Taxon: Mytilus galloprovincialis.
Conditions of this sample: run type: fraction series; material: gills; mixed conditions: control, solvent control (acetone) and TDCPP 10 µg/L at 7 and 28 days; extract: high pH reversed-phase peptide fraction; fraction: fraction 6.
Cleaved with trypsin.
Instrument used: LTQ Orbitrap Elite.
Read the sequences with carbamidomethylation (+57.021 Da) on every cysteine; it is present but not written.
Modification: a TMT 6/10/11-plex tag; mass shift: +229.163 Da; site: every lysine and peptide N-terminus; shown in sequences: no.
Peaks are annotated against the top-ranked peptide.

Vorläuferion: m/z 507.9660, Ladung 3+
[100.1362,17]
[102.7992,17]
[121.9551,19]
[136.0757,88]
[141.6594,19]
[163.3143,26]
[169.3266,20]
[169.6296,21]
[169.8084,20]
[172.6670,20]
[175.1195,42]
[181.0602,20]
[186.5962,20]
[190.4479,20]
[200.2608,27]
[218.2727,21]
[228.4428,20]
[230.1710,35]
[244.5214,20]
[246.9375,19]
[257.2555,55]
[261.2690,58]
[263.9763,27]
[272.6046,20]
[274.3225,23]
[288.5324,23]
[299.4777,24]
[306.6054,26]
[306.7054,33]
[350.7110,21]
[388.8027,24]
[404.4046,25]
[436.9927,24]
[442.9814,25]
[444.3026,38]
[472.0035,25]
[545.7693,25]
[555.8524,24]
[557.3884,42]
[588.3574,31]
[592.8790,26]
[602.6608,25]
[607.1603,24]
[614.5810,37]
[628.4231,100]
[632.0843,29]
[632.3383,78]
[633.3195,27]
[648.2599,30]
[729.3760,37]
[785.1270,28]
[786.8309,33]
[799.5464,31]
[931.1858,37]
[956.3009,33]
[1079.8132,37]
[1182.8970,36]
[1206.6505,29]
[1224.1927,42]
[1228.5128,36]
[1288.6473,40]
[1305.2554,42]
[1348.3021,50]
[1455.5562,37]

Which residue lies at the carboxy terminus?
Arginine, symbol R.

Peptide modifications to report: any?
Nope.

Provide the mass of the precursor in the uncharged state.
Neutral mass = 3 × (m/z − 1.00728) = 1520.876 Da.

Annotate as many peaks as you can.
175.1195 is y1+ +R | 632.3383 is y5+ | 444.3026 is b2+ +LT | 557.3884 is b3+ +I | 628.4231 is b4+ +A | 136.0757 is Imm-Y | 230.1710 is whole tag

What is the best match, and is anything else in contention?
- LTIAYVSELQR (confidence 95%)